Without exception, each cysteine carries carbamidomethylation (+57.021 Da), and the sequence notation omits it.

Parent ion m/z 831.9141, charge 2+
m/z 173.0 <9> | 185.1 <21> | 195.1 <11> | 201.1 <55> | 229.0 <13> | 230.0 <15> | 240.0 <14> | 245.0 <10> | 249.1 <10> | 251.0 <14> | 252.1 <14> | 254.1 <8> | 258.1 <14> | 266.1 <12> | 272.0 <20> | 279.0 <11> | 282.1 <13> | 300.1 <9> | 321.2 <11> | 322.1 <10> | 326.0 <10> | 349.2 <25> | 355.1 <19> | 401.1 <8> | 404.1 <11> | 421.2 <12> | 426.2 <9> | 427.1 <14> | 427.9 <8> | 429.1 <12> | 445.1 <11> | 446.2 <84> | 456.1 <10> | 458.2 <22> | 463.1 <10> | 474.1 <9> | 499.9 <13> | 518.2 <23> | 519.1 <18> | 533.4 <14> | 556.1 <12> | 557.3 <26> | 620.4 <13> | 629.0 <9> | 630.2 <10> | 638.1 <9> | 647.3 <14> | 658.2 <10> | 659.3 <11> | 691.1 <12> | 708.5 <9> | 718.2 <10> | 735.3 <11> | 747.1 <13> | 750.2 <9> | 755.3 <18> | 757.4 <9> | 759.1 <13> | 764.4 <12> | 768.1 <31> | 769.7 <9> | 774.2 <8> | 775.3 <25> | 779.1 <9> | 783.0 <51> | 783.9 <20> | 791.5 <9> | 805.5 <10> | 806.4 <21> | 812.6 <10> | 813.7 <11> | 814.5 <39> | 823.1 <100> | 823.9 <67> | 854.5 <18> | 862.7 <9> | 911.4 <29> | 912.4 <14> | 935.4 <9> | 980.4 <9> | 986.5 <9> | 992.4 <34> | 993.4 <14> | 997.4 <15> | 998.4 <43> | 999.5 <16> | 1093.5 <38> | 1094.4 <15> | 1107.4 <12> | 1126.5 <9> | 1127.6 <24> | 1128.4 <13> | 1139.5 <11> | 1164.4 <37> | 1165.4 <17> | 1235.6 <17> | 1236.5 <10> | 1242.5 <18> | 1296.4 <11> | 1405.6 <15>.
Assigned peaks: y2 +R(+10)K(+8) at 321.2 | y3 +H at 458.2 | y4 +V at 557.3 | y6 +SI at 757.4 | y7 +P at 854.5 | y8 +G at 911.4 | y9 +S at 998.4 | y9^2 at 499.9 | y10 +E at 1127.6 | y11 +D at 1242.5 | y12 +Y at 1405.6 | y13^2 +E at 768.1 | b2 +QE at 258.1 | b3 +Y at 421.2 | b2-H2O at 240.0 | b3-NH3 at 404.1 | b4-H2O at 518.2 | b5-H2O at 647.3 | a2 at 230.0 | p-H2O^2 at 823.1 | y8 M+1 at 912.4 | y9 M+1 at 999.5 | y10 M+1 at 1128.4
Best candidate: QEYDESGPSIVHR(+10)K(+8) (0.99)
Modified residues: a heavy SILAC label on R13 and a heavy SILAC label on K14; Chemical formula: C58[13C]12H109N15[15N]6O25; Calculated monoisotopic mass: 1661.8128 Da; Precursor error: +0.5 ppm; Intensity explained: 29%; Order not shown by the fragments: S9-I10, R13-K14

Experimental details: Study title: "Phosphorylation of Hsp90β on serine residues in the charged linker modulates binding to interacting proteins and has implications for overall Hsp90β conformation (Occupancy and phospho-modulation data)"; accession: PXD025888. The sample was sourced from Homo sapiens. Note that the instrument was Orbitrap Fusion. MS2 resolution: low (0.5 m/z tolerance).